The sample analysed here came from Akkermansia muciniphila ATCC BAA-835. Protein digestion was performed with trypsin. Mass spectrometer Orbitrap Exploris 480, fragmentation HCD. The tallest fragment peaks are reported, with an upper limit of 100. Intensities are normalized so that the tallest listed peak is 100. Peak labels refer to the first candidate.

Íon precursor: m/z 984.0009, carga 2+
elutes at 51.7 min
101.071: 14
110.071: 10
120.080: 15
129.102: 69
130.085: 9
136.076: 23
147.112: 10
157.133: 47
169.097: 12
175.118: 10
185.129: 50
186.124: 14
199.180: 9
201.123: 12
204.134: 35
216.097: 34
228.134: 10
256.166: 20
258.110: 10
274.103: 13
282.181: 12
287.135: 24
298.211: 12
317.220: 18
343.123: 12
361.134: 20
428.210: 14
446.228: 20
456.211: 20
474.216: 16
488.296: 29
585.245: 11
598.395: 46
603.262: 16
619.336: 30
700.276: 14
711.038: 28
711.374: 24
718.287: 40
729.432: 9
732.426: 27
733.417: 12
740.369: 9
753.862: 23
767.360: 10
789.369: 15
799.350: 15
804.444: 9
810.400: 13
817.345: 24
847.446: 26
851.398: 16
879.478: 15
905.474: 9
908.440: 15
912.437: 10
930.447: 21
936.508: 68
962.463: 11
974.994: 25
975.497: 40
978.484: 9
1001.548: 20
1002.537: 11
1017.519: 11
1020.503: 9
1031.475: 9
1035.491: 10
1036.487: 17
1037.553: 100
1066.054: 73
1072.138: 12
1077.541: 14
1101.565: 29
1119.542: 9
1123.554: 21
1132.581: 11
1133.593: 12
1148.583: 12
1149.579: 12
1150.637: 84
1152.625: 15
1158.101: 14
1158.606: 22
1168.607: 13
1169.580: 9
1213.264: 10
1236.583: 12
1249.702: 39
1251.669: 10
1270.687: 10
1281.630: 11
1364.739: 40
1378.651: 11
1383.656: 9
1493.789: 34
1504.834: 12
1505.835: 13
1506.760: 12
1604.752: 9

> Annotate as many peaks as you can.
  101.071 Imm-Q
  120.080 Imm-F
  129.102 y1-H2O
  130.085 y1-NH3
  147.112 y1
  201.123 int SL
  274.103 b3
  343.123 b4-H2O
  361.134 b4
  456.211 b5-H2O
  474.216 b5
  488.296 y4
  585.245 b6-H2O
  603.262 b6
  619.336 y5
  700.276 b7-H2O
  718.287 b7
  732.426 y6
  799.350 b8-H2O
  817.345 b8
  847.446 y15++
  879.478 y7
  912.437 b9-H2O
  930.447 b9
  936.508 y8
  974.994 precursor-H2O++
  975.497 precursor-NH3++
  1031.475 b10
  1037.553 y9
  1133.593 y10-NH3
  1150.637 y10
  1249.702 y11
  1364.739 y12
  1493.789 y13

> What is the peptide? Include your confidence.
TGDSLEDVLTGFLMGRQK, probability 0.99